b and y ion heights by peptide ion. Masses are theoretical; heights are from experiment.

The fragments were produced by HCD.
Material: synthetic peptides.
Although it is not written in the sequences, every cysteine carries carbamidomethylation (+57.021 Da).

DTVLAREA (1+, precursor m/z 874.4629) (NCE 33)
```text
785.415 ... 11% b7+
759.436 ... 100% y7+
658.388 ... 4% y6+
656.373 ... 21% b6+
559.320 ... 5% y5+
500.271 ... 9% b5+
446.236 ... 8% y4+
429.234 ... 23% b4+
375.199 ... 8% y3+
316.150 ... 41% b3+
219.098 ... 3% y2+
217.082 ... 13% b2+
```

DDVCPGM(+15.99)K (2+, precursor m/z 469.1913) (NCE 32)
```text
822.348 ... 3% y7+
707.321 ... 15% y6+
608.253 ... 55% y5+
448.222 ... 100% y4+
351.170 ... 13% y3+
330.130 ... 18% b3+
304.630 ... 10% y5++
294.148 ... 7% y2+
231.061 ... 46% b2+
147.113 ... 10% y1+
```

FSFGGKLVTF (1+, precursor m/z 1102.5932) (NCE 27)
```text
955.525 ... 4% y9+
937.514 ... 30% b9+
868.493 ... 7% y8+
836.466 ... 100% b8+
737.398 ... 84% b7+
721.424 ... 7% y7+
664.403 ... 4% y6+
624.314 ... 34% b6+
607.381 ... 6% y5+
496.219 ... 7% b5+
439.198 ... 5% b4+
267.134 ... 2% y2+
235.108 ... 3% b2+
```

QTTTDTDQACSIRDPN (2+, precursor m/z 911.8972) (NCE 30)
```text
1593.681 ... 26% y14+
1492.633 ... 23% y13+
1478.654 ... 5% b13+
1391.586 ... 33% y12+
1276.559 ... 52% y11+
1175.511 ... 49% y10+
1060.484 ... 49% y9+
962.406 ... 5% b9+
932.425 ... 75% y8+
891.369 ... 3% b8+
861.388 ... 80% y7+
845.870 ... 3% b15++
797.344 ... 6% y14++
763.310 ... 7% b7+
701.358 ... 57% y6+
614.326 ... 21% y5+
547.236 ... 5% b5+
501.242 ... 79% y4+
432.209 ... 3% b4+
345.140 ... 26% y3+
331.161 ... 12% b3+
230.114 ... 100% y2+
133.061 ... 2% y1+
```

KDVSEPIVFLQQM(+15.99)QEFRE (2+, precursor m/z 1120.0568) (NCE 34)
```text
1680.841 ... 9% y13+
1470.705 ... 7% y11+
1371.636 ... 24% y10+
1256.688 ... 4% b11+
1224.568 ... 14% y9+
1128.630 ... 7% b10+
1111.484 ... 22% y8+
1015.546 ... 11% b9+
983.425 ... 16% y7+
868.477 ... 28% b8+
855.367 ... 8% y6+
840.924 ... 5% y13++
769.409 ... 28% b7+
708.331 ... 11% y5+
656.325 ... 10% b6+
580.273 ... 9% y4+
559.272 ... 100% b5+
508.277 ... 3% b9++
451.230 ... 23% y3+
430.230 ... 14% b4+
343.198 ... 55% b3+
304.162 ... 9% y2+
244.129 ... 46% b2+
```

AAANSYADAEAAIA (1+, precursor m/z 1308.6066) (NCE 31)
```text
1106.475 ... 35% b12+
1035.438 ... 100% b11+
964.401 ... 94% b10+
835.358 ... 44% b9+
764.321 ... 30% b8+
649.294 ... 41% b7+
578.257 ... 27% b6+
415.194 ... 28% b5+
328.162 ... 45% b4+
214.119 ... 67% b3+
```

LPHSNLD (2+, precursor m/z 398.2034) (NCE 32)
```text
682.315 ... 16% y6+
662.362 ... 10% b6+
585.263 ... 5% y5+
549.278 ... 100% b5+
435.235 ... 11% b4+
348.203 ... 26% b3+
293.135 ... 3% y5++
275.143 ... 11% b5++
247.129 ... 17% y2+
211.144 ... 7% b2+
134.045 ... 93% y1+
```

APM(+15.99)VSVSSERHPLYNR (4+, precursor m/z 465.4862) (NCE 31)
```text
845.920 ... 4% y14++
799.421 ... 6% y6+
772.402 ... 25% y13++
722.868 ... 100% y12++
679.352 ... 22% y11++
662.362 ... 24% y5+
629.818 ... 72% y10++
599.288 ... 7% b11++
596.633 ... 22% y15+++
586.302 ... 26% y9++
565.309 ... 31% y4+
564.283 ... 32% y14+++
542.786 ... 4% y8++
530.758 ... 3% b10++
515.271 ... 24% y13+++
502.233 ... 3% b5+
482.248 ... 14% y12+++
478.265 ... 8% y7++
453.237 ... 16% y11+++
452.225 ... 64% y3+
420.214 ... 8% y10+++
391.204 ... 2% y9+++
331.685 ... 74% y5++
319.179 ... 5% y7+++
316.133 ... 4% b3+
289.162 ... 4% y2+
175.119 ... 16% y1+
169.097 ... 11% b2+
```

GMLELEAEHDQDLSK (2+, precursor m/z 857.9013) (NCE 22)
```text
1568.690 ... 14% b14+
1481.658 ... 36% b13+
1413.649 ... 21% y12+
1368.574 ... 44% b12+
1284.607 ... 48% y11+
1253.547 ... 20% b11+
1171.523 ... 85% y10+
1125.488 ... 39% b10+
1042.480 ... 100% y9+
1010.461 ... 31% b9+
971.443 ... 61% y8+
873.402 ... 23% b8+
842.400 ... 85% y7+
829.391 ... 7% y14++
784.849 ... 5% b14++
763.870 ... 67% y13++
744.360 ... 23% b7+
707.328 ... 52% y12++
705.341 ... 37% y6+
684.790 ... 15% b12++
673.323 ... 35% b6+
642.807 ... 53% y11++
590.314 ... 45% y5+
586.265 ... 4% y10++
544.280 ... 32% b5+
462.256 ... 22% y4+
431.196 ... 58% b4+
347.229 ... 65% y3+
302.153 ... 33% b3+
234.145 ... 78% y2+
189.069 ... 20% b2+
147.113 ... 30% y1+
```